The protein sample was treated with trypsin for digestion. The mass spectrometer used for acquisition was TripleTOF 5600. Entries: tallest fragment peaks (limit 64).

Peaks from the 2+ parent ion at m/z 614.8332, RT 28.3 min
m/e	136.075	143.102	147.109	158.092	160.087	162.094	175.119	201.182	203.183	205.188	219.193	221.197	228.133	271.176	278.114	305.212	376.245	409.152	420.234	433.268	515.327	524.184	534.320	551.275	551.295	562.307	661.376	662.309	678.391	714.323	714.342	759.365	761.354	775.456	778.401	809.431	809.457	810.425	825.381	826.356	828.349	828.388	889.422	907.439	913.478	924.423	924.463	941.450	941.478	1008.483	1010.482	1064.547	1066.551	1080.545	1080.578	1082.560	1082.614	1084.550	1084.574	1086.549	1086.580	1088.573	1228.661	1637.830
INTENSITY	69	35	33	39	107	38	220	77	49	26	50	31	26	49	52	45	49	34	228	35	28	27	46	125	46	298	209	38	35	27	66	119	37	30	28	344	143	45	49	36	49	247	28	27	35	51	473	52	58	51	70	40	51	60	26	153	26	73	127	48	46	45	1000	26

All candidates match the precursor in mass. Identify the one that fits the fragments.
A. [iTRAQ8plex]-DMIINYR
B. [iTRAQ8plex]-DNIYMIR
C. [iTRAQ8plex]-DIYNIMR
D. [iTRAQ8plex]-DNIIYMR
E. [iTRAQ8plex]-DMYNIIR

E, i.e. [iTRAQ8plex]-DMYNIIR. Looking at matched b and y ions, we get 5 for A, 5 for B, 4 for C, 3 for D and 9 for E.

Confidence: 98%
Matched peaks: 136.08 imm(Y) | 158.09 y1-NH3 | 175.12 y1 | 271.18 y2-NH3 | 305.21 intact tag | 409.15 int. MYN | 420.23 b1 | 515.33 y4 | 551.28 b2 | 661.38 y5-NH3 | 678.39 y5 | 714.34 b3 | 809.43 y6 | 828.39 b4 | 913.48 a5 | 941.48 b5 | 1228.66 parent